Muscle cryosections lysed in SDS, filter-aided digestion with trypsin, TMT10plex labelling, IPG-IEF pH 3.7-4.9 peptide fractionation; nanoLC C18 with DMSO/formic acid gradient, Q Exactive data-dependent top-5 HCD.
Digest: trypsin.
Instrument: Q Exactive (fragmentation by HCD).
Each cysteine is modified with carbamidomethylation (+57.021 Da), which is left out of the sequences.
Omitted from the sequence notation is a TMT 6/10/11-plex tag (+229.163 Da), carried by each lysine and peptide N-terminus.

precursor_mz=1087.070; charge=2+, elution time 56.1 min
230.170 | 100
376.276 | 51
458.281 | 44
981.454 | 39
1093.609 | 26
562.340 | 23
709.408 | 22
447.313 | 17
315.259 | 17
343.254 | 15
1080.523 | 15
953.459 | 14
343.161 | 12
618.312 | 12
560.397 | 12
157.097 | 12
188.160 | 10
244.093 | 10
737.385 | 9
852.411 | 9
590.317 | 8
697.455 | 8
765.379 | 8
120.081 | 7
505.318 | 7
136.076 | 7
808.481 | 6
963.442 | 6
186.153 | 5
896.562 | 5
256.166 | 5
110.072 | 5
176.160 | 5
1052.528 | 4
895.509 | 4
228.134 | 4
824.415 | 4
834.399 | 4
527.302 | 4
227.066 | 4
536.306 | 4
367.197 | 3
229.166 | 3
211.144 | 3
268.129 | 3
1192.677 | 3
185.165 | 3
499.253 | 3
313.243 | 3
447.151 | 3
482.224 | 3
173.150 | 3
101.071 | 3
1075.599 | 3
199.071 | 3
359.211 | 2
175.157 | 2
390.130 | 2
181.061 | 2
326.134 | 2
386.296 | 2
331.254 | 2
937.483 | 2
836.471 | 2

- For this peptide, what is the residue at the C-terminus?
  It is lysine (K).

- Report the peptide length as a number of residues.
  The peptide is 15 residues long.

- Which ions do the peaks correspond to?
  cleaved tag at 230.170, y1 at 376.276, b2 at 458.281, b6 at 981.454, y8 at 1093.609, y3 at 562.340, y4 at 709.408, a1 at 315.259, b1 at 343.254, b7 at 1080.523, a6 at 953.459, b3 at 618.312, a4 at 737.385, b5 at 852.411, a3 at 590.317, b4 at 765.379, immonium F at 120.081, y2 at 505.318, y5 at 808.481, b6-H2O at 963.442, a7 at 1052.528, y6 at 895.509, a5 at 824.415, b5-H2O at 834.399, y9 at 1192.677, y8-H2O at 1075.599

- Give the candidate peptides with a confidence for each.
  IDCFSEVPTSVFGEK (confident, 99%)

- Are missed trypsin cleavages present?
  No, none.